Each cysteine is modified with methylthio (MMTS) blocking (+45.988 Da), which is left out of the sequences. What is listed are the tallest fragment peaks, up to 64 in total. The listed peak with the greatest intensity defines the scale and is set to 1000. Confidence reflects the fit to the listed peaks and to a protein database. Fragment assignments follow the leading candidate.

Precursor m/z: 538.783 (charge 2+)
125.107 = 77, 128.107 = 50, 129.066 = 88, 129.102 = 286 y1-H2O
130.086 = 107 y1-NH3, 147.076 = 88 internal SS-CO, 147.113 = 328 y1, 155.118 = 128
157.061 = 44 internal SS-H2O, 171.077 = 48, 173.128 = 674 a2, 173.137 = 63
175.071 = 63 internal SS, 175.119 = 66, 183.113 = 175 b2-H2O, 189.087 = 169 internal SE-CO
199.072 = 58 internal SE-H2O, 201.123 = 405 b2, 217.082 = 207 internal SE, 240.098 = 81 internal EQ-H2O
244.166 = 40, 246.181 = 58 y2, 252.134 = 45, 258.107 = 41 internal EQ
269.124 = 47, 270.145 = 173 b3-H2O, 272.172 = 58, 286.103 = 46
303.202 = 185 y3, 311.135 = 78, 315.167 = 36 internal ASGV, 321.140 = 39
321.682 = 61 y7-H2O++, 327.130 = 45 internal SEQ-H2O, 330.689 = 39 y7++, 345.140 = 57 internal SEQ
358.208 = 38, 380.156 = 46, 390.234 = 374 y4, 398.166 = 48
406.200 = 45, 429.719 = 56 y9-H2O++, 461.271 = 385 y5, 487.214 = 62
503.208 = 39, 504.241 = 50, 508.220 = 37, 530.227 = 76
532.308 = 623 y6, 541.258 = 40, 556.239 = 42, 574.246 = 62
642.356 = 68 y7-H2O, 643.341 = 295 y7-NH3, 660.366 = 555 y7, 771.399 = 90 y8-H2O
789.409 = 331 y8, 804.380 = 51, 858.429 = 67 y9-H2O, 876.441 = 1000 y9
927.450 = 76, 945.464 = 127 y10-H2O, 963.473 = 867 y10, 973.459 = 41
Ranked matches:
1) LSSEQAASGVK (very strong)
Modified residues: none; Theoretical neutral mass: 1075.5510 Da; Order taken from the database: none

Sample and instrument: The biological source of the sample is Marchantia polymorpha. Digestion of the proteins employed trypsin. Instrument: Orbitrap Exploris 480, HCD.